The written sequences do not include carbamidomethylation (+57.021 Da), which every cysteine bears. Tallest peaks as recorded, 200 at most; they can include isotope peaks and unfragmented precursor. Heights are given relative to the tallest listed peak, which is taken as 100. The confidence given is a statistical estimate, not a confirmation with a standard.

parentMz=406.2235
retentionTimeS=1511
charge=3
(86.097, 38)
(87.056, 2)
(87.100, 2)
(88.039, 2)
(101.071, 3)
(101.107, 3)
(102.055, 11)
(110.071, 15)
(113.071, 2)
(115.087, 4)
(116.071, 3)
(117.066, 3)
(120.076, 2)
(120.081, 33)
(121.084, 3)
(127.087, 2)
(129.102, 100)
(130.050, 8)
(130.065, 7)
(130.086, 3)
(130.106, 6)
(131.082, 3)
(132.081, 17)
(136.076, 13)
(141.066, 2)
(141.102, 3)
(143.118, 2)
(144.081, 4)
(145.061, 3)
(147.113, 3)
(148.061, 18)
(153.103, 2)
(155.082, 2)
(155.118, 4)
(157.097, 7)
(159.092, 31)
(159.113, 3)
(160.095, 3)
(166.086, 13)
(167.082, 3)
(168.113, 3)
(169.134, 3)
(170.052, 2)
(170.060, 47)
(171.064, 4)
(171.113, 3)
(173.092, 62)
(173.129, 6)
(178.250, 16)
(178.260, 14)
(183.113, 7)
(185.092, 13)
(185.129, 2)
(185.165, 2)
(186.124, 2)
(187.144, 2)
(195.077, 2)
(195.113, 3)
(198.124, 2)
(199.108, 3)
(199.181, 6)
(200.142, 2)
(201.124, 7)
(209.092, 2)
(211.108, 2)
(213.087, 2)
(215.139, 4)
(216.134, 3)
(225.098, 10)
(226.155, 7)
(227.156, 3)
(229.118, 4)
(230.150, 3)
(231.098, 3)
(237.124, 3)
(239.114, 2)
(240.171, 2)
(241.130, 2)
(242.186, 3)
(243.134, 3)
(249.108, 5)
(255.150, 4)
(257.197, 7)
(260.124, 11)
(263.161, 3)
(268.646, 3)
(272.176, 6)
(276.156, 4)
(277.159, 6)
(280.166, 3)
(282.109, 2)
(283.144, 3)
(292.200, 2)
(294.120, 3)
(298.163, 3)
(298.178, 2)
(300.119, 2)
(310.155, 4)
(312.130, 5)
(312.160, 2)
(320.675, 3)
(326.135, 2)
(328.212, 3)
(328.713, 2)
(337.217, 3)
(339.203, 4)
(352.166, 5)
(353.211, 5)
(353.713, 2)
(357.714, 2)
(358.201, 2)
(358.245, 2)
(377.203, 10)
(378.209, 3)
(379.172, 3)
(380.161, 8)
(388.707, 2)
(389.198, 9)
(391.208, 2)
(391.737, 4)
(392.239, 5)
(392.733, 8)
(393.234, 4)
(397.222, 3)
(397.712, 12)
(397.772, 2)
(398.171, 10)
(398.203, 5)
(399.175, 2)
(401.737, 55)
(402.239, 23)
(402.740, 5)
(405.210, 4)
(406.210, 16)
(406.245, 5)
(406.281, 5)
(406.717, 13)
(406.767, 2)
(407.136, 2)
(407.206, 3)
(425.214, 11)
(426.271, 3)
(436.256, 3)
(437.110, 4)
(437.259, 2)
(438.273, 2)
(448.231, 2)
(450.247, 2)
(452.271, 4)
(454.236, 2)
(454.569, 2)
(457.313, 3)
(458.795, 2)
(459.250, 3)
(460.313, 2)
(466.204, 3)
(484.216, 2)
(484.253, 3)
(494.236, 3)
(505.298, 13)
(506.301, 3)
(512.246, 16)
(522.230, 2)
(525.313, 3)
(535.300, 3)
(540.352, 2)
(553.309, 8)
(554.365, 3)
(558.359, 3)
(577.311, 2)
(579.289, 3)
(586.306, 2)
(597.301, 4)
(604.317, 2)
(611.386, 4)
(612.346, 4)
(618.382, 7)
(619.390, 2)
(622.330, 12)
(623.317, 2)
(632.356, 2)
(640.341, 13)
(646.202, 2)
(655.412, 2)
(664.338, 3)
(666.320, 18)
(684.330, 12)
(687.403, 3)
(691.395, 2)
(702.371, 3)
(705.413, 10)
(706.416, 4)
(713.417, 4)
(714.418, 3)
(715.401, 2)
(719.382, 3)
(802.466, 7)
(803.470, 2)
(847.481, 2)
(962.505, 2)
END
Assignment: WLDPSIKKTE (prob. 0.99)
Modifications: none
Calculated monoisotopic mass: 1215.6499 Da
Share of listed intensity explained: 28%
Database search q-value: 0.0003
Protein: Cell division cycle 5-like protein (CDC5L, Q99459)
Protein positions: 53-62
Observed mass: 1215.649 Da
Peak assignments: 148.061 y1; 249.108 y2; 377.203 y3; 505.298 y4; 618.382 y5; 705.413 y6; 353.211 y6 2+; 802.466 y7; 401.737 y7 2+; 459.250 y8 2+; 512.246 b4; 535.300 b9 2+; 130.050 y1-H2O; 231.098 y2-H2O; 687.403 y6-H2O; 392.733 y7-H2O 2+; 450.247 y8-H2O 2+; 494.236 b4-H2O; 272.176 a2; 484.253 a4; 280.166 internal-PSI-H2O; 282.109 internal-DPS-H2O; 298.178 internal-PSI; 300.119 internal-DPS; 358.245 internal-KKT; 426.271 internal-PSIK; 457.313 internal-SIKK; 554.365 internal-PSIKK; 655.412 internal-PSIKKT; 86.097 L/I immonium; 88.039 D immonium; 101.107 K immonium; 102.055 E immonium; 159.092 W immonium; 87.100 L/I immonium iso1; 160.095 W immonium iso1; 353.713 y6 2+ iso1; 378.209 y3 iso1; 393.234 y7-H2O 2+ iso1; 402.239 y7 2+ iso1; 402.740 y7 2+ iso2; 506.301 y4 iso1; 619.390 y5 iso1; 706.416 y6 iso1; 803.470 y7 iso1

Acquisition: Sample from Homo sapiens. Conditions of this sample: material: cell lysate affinity pull-down; extract: anti-HA pull-down. Proteins were digested with Glu-C. Which instrument and fragmentation? Orbitrap Fusion Lumos and HCD.